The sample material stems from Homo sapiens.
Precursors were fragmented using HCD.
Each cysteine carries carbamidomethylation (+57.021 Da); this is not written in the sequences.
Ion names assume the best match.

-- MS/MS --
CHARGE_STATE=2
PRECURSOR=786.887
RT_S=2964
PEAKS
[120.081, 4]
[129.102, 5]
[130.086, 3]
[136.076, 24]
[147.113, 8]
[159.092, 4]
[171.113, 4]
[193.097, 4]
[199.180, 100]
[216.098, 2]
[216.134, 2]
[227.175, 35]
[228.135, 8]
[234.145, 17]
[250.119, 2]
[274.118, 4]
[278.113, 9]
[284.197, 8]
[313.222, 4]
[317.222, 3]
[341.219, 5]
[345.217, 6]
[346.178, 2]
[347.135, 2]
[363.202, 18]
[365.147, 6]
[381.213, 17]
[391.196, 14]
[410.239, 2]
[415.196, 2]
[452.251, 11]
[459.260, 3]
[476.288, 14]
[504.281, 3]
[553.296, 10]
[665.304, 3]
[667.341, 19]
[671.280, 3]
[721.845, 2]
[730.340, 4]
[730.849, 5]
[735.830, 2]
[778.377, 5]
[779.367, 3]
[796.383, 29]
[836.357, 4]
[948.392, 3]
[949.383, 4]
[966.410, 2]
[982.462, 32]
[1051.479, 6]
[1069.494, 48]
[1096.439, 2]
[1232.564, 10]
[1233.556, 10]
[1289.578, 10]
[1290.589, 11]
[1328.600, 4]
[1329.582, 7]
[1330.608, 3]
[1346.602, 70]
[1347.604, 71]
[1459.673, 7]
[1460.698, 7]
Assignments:
ion	m/z
y1	147.11
y2	234.15
y3	381.21
y4	452.25
y5	553.30
y6	667.34
y7	796.38
y8	982.46
y9	1069.49
y10	1232.56
y11	1289.58
y12	1346.60
y13	1459.67
y13^2	730.34
b2	227.18
b3	284.20
b4	341.22
b5	504.28
y1-H2O	129.10
y1-NH3	130.09
y2-H2O	216.13
y3-H2O	363.20
y9-H2O	1051.48
y12-H2O	1328.60
y12-NH3	1329.58
a2	199.18
a4	313.22
a5	476.29
precursor-NH3^2	778.38
internal-LG	171.11
internal-NT	216.10
internal-LGG	228.14
internal-SW	274.12
internal-GGY	278.11
internal-GGYS	365.15
internal-LGGY	391.20
imm F	120.08
imm Y	136.08
imm W	159.09
y11 isotope	1290.59
y12 isotope	1347.60
Peptide call: ILGGYSWENTAFSK, probability 0.99
Calculated mass: 1571.7620 Da; Bonds covered: 13 of 13; Protein match: Kelch-like protein 36 (KLHL36, Q8N4N3); Organism: Homo sapiens; Neutral mass: 1571.759 Da; Order not fixed by the main ion series: none